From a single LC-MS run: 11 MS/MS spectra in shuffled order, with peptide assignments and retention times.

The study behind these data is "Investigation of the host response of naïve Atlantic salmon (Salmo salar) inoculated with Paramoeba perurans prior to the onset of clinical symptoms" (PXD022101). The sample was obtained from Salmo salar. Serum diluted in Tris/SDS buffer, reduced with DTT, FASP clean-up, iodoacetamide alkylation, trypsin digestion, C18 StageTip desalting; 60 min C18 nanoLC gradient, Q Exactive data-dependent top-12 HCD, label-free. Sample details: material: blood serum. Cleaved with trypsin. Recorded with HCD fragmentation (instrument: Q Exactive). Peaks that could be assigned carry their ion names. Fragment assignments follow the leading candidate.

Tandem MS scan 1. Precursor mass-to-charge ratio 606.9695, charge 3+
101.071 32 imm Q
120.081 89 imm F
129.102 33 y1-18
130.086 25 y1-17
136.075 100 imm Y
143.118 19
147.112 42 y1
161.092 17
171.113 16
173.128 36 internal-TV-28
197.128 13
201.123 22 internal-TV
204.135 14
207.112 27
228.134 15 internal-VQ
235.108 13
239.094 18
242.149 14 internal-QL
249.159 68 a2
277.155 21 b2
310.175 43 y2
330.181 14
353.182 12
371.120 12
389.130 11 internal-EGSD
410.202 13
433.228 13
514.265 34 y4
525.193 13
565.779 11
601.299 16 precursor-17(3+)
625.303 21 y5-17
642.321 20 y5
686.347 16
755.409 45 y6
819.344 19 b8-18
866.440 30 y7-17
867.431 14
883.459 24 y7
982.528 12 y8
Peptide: IYEGSDATVQLQGFYK, very strong, 99%
Eluted at 38.7 min

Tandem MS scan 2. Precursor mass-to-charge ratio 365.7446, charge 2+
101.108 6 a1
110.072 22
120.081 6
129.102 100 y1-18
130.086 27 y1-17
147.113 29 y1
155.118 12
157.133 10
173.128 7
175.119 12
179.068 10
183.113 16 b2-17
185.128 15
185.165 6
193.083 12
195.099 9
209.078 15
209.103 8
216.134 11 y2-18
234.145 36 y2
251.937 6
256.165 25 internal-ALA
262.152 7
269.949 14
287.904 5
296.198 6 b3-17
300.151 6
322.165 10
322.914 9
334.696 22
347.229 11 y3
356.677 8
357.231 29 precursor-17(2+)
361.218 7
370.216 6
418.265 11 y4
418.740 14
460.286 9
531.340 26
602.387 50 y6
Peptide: KALALSK, very strong, 99%
Eluted at 11.6 min

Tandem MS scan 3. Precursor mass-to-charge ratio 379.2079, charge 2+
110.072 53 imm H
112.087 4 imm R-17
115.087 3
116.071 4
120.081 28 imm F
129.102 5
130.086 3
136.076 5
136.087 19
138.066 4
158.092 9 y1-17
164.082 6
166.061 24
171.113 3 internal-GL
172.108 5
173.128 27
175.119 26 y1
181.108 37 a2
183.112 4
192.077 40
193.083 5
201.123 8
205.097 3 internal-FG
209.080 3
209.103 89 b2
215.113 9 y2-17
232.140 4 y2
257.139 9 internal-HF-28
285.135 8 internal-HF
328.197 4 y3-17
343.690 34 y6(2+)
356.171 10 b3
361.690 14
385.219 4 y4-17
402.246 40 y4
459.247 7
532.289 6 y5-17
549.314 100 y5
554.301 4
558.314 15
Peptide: AHFGLGR, very strong, 99%
Eluted at 18.1 min

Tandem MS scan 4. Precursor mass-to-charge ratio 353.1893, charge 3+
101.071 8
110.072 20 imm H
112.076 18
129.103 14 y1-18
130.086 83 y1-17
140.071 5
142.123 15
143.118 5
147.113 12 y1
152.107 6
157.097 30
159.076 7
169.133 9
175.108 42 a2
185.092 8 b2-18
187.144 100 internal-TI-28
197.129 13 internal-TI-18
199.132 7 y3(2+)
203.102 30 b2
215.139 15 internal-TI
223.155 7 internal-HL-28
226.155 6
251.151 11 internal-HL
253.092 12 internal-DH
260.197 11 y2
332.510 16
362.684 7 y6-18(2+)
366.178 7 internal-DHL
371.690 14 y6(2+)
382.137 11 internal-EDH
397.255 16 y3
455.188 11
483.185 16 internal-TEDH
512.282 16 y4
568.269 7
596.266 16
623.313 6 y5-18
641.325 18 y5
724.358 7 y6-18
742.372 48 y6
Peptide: TTITEDHLK, very strong, 99%
Eluted at 15.6 min

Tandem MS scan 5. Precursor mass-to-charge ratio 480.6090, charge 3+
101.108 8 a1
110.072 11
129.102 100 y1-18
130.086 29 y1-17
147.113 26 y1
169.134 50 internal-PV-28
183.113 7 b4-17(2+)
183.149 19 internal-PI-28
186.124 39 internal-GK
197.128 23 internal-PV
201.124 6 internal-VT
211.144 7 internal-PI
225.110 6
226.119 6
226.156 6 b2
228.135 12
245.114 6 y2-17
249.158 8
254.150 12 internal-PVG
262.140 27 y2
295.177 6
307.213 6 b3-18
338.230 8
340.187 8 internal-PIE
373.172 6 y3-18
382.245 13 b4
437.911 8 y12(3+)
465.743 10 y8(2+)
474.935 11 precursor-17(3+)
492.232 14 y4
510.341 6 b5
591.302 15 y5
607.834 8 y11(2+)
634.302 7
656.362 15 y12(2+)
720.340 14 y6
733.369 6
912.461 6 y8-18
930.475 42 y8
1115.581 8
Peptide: KPVGKPIEVTEDK, very strong, 99%
Eluted at 14.4 min

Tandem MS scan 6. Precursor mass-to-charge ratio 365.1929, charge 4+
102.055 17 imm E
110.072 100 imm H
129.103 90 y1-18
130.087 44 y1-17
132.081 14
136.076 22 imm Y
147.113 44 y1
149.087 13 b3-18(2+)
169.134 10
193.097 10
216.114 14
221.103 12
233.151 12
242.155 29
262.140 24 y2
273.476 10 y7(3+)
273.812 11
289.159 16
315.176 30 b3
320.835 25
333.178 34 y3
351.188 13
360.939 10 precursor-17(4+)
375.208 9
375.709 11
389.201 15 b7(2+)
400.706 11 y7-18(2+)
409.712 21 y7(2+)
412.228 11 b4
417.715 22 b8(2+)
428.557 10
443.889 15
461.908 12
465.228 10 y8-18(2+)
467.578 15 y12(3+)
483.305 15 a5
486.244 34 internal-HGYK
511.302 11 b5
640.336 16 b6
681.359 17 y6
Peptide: GTRPVEHGYKADK, very strong, 99%
Eluted at 7.6 min

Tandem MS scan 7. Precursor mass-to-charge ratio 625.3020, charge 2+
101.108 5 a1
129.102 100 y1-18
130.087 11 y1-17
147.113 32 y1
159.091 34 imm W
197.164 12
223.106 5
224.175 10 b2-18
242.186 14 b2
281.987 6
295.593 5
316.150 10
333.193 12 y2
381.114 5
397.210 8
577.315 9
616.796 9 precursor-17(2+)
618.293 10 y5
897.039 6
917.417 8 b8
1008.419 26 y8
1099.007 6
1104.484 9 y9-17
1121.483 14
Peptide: KLTC[Carbamidomethyl]ENGNWK, very strong, 99%
Eluted at 15.5 min

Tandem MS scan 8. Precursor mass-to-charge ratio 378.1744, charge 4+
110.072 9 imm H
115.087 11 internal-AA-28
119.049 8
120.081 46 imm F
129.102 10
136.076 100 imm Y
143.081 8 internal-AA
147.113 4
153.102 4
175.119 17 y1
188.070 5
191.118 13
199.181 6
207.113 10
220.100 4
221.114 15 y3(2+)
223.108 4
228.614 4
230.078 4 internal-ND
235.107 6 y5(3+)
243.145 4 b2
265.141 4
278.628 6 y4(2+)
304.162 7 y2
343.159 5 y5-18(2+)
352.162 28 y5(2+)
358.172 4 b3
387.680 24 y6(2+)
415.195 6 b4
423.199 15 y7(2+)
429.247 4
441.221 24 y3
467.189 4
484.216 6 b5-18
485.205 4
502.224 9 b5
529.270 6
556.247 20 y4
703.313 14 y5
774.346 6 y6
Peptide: KNDGSYAAFDHER, very strong, 99%
Eluted at 17.5 min

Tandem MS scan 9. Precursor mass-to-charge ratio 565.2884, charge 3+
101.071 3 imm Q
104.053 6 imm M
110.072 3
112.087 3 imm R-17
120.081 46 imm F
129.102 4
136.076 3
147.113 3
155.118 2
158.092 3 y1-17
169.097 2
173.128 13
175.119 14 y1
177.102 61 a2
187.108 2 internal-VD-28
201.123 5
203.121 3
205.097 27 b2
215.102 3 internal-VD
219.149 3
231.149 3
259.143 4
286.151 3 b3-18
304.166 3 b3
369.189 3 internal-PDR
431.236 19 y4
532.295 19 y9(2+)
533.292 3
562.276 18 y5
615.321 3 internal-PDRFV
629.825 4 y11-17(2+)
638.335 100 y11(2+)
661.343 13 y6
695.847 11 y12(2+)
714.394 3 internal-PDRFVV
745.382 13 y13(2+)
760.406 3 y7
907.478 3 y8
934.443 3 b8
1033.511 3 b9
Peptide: GFVDPDRFVVMGAQR, very strong, 99%
Eluted at 40.7 min

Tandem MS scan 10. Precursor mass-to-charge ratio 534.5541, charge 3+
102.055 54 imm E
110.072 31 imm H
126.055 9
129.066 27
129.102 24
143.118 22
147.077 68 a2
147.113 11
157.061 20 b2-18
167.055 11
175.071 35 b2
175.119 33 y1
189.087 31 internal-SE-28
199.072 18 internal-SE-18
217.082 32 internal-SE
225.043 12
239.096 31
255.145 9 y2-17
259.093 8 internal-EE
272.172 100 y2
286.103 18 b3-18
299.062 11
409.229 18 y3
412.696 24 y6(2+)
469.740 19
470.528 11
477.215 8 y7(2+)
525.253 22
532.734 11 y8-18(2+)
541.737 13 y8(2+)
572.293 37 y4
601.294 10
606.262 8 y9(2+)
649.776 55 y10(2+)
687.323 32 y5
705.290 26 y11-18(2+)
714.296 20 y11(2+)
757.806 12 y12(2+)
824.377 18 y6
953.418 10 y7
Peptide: SSESEEEHDYHPR, very strong, 99%
Eluted at 11.3 min

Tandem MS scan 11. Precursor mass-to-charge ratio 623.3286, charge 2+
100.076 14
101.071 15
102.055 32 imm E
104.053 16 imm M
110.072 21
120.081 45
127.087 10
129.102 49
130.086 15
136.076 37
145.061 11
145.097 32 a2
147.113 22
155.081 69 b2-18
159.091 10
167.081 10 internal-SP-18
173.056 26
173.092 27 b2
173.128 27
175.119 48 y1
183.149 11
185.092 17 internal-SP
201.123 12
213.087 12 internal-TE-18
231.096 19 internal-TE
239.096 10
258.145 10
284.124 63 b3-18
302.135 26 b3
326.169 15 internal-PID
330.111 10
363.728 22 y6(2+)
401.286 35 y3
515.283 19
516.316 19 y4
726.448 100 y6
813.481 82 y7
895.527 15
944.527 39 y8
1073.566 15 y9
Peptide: ATEMSPIDILR, very strong, 99%
Eluted at 42.3 min